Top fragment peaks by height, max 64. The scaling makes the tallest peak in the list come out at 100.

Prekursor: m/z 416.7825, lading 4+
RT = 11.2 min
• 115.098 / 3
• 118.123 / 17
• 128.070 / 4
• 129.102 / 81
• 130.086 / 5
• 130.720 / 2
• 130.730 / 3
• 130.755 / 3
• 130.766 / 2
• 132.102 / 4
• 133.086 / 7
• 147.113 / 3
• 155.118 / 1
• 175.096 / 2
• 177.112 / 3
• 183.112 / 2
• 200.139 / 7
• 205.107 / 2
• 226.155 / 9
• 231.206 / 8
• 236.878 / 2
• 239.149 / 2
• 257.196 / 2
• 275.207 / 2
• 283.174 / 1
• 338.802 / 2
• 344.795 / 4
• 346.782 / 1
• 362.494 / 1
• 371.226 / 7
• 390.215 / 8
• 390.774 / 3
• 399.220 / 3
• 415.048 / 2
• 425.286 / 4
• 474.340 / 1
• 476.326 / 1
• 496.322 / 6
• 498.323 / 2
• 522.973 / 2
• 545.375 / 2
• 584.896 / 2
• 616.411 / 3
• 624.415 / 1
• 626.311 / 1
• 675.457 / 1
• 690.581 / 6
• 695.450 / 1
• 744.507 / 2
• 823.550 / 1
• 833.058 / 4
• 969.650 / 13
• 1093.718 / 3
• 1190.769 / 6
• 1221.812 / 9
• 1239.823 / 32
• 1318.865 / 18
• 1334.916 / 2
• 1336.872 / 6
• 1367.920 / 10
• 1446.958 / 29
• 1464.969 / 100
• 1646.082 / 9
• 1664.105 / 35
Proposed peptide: AKPKAAKPKKAAAKKK (0.99)
Modified residues: none
Chemical formula: C76H142N24O17
Calculated monoisotopic mass: 1663.0985 Da
Precursor error: +1.4 ppm
Matched intensity: 61%
Species: Homo sapiens
Order not fixed by the main ion series: A1-K2, A6-K7, P8-K9, A13-K14
Interpreted peaks:
• 115.098 / 3 ?
• 118.123 / 17 ?
• 128.070 / 4 ?
• 129.102 / 81 y1-H2O
• 130.086 / 5 y1-NH3
• 130.720 / 2 ?
• 130.730 / 3 ?
• 130.755 / 3 ?
• 130.766 / 2 ?
• 132.102 / 4 ?
• 133.086 / 7 ?
• 147.113 / 3 y1
• 155.118 / 1 ?
• 175.096 / 2 ?
• 177.112 / 3 ?
• 183.112 / 2 b2-NH3
• 200.139 / 7 b2
• 205.107 / 2 ?
• 226.155 / 9 ?
• 231.206 / 8 ?
• 236.878 / 2 ?
• 239.149 / 2 ?
• 257.196 / 2 y2-H2O
• 275.207 / 2 y2
• 283.174 / 1 ?
• 338.802 / 2 ?
• 344.795 / 4 ?
• 346.782 / 1 ?
• 362.494 / 1 ?
• 371.226 / 7 ?
• 390.215 / 8 ?
• 390.774 / 3 ?
• 399.220 / 3 ?
• 415.048 / 2 ?
• 425.286 / 4 b4
• 474.340 / 1 y4
• 476.326 / 1 ?
• 496.322 / 6 b5
• 498.323 / 2 ?
• 522.973 / 2 ?
• 545.375 / 2 y5
• 584.896 / 2 y11^2
• 616.411 / 3 y6
• 624.415 / 1 ?
• 626.311 / 1 ?
• 675.457 / 1 ?
• 690.581 / 6 ?
• 695.450 / 1 b7
• 744.507 / 2 y7
• 823.550 / 1 ?
• 833.058 / 4 ?
• 969.650 / 13 y9
• 1093.718 / 3 ?
• 1190.769 / 6 b12
• 1221.812 / 9 ?
• 1239.823 / 32 y12
• 1318.865 / 18 ?
• 1334.916 / 2 ?
• 1336.872 / 6 ?
• 1367.920 / 10 y13
• 1446.958 / 29 ?
• 1464.969 / 100 y14
• 1646.082 / 9 ?
• 1664.105 / 35 precursor

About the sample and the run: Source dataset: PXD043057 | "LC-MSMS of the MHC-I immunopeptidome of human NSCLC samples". The sample was obtained from Homo sapiens. Data were acquired on peptides that had not been treated with a protease. The measurements were made on orbitrap.